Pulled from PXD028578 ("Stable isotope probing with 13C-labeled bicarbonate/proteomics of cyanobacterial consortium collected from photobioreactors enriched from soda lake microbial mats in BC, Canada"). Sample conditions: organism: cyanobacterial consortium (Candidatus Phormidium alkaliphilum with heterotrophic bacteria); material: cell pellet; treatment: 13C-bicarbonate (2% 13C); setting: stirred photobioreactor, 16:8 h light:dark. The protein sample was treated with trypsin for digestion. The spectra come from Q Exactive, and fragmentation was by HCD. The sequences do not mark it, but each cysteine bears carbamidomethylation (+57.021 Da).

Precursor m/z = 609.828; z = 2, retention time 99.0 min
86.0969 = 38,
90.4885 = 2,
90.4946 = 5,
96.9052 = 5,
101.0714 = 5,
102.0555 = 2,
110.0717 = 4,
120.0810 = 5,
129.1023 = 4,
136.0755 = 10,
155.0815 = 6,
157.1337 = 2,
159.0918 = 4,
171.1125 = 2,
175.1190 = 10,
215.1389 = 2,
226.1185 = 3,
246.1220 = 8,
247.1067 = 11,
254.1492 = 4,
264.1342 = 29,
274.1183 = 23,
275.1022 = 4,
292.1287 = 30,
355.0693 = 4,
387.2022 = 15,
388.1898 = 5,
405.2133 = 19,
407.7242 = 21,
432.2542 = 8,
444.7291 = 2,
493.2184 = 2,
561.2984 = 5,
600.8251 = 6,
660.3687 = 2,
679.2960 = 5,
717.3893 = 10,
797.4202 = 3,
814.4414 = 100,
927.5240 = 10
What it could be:
- QYIPGVETGVR (0.99)
Modified residues: none; Formula: C54H87N15O17; Explained intensity: 84%; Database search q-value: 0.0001; Observed mass: 1217.641 Da
Assigned peaks:
175.1190  y1
432.2542  y4
561.2984  y5
660.3687  y6
717.3893  y7
814.4414  y8
407.7242  y8(2+)
927.5240  y9
292.1287  b2
405.2133  b3
797.4202  y8-17
274.1183  b2-18
275.1022  b2-17
387.2022  b3-18
388.1898  b3-17
101.0714  a1
264.1342  a2
600.8251  prec-18(2+)
155.0815  internal-PG
254.1492  internal-PGV
86.0969  imm L/I
102.0555  imm E
136.0755  imm Y